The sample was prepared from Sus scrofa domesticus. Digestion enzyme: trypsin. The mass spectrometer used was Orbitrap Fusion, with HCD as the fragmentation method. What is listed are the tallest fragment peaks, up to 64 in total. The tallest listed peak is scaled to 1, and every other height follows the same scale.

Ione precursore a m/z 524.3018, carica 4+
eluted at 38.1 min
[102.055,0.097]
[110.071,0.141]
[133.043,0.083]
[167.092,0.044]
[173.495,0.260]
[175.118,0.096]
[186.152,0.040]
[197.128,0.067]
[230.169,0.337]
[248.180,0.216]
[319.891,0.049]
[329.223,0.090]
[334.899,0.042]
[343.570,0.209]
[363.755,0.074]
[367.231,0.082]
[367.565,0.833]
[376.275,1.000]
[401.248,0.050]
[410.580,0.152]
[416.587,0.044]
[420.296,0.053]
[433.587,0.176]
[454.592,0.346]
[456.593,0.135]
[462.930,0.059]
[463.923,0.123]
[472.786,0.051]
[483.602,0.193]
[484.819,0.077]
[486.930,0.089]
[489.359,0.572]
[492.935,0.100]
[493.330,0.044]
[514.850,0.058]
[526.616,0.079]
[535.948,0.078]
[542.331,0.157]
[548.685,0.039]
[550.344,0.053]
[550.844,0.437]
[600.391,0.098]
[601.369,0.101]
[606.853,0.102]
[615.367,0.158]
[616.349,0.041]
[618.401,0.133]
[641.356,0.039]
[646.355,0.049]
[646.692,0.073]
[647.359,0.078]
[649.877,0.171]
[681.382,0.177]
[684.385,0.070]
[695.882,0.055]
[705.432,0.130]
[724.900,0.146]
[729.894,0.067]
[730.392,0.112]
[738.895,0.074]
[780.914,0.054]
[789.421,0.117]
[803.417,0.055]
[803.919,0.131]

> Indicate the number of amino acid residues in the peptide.
11 amino acid residues.

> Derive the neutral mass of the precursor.
2093.178 Da, which is the difference m/z − 1.00728 multiplied by 4.

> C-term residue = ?
Lysine (K).

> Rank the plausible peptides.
{"(+229.16)-RK(+229.16)LEDEC(+57.02)SELK(+229.16)": 0.99}

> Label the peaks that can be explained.
102.06  imm E
133.04  imm C(cam)
230.17  intact tag
329.22  b4^3
363.76  b2-17^2
367.57  b5^3
376.28  y1
410.58  b6^3
420.30  b3-17^2
463.92  b7^3
484.82  b4-17^2
489.36  y2
492.94  b8^3
493.33  b4^2
535.95  b9^3
542.33  b5-17^2
550.84  b5^2
600.39  y3-18
606.85  b6-17^2
615.37  b6^2
618.40  y3
705.43  y4
729.89  b8-18^2
730.39  b8-18^2 isotope
738.90  b8^2
803.42  b9^2

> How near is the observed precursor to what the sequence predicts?
The calculated m/z equals 524.3013; accordingly, the error equals +1.0 ppm.